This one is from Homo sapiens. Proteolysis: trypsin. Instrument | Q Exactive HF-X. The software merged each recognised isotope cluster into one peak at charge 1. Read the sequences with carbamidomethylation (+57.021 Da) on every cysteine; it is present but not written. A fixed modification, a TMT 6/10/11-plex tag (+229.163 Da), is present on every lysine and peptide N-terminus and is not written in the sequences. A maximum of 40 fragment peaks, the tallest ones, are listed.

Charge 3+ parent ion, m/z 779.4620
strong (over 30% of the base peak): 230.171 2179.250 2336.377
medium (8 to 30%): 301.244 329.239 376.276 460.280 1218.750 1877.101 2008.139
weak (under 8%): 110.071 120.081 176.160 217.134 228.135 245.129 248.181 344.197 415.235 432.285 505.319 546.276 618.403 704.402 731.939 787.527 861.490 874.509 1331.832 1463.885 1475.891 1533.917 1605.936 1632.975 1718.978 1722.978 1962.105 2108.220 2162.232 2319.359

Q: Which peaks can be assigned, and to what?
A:
- 376.276: y1
- 505.319: y2
- 618.403: y3
- 861.490: y5
- 1218.750: y6
- 1331.832: y7
- 731.939: y8^2
- 1533.917: y9
- 1632.975: y10
- 1877.101: y12
- 2008.139: y13
- 329.239: b1
- 460.280: b2
- 704.402: b4
- 874.509: b6
- 1475.891: b9
- 1718.978: b11
- 301.244: a1
- 432.285: a2
- 2336.377: prec
- 217.134: internal-PF-CO
- 228.135: internal-NL
- 245.129: internal-PF
- 344.197: internal-PFV
- 415.235: internal-PFVA
- 546.276: internal-PFVAM
- 120.081: Imm-F
- 230.171: intact tag

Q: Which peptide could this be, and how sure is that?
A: VMPFVAMIKENLEK (almost certain)